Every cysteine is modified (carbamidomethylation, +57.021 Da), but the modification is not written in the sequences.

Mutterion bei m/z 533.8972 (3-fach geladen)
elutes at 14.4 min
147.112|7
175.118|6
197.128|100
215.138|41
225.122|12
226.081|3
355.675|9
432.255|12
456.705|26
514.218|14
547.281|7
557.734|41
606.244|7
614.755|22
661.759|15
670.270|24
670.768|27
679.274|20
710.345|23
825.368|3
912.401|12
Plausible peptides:
  EIENSDSDYDREK: 0.99
Molecular formula: C64H98N18O30; Precursor mass error: +0.1 ppm; Matched intensity: 71%; Bond coverage: 10 of 12; Neutral mass: 1598.670 Da; Stretches of unproven order: E1-I2, R11-E12
Matched peaks: y1 = 147.112, y3 = 432.255, y4 = 547.281, y5 = 710.345, y5^2 = 355.675, y6 = 825.368, y7 = 912.401, y7^2 = 456.705, y8^2 = 514.218, y9^2 = 557.734, y10^2 = 614.755, y11^2 = 679.274, y10-17^2 = 606.244, y11-17^2 = 670.768, b2-18 = 225.122, b6-18 = 670.270, a2 = 215.138

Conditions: Conditions of this sample: organism: Homo sapiens; material: dental calculus (archaeological); extract: SP3 protein extraction, trypsin digest. Protease used: trypsin. Instrument used: Q Exactive.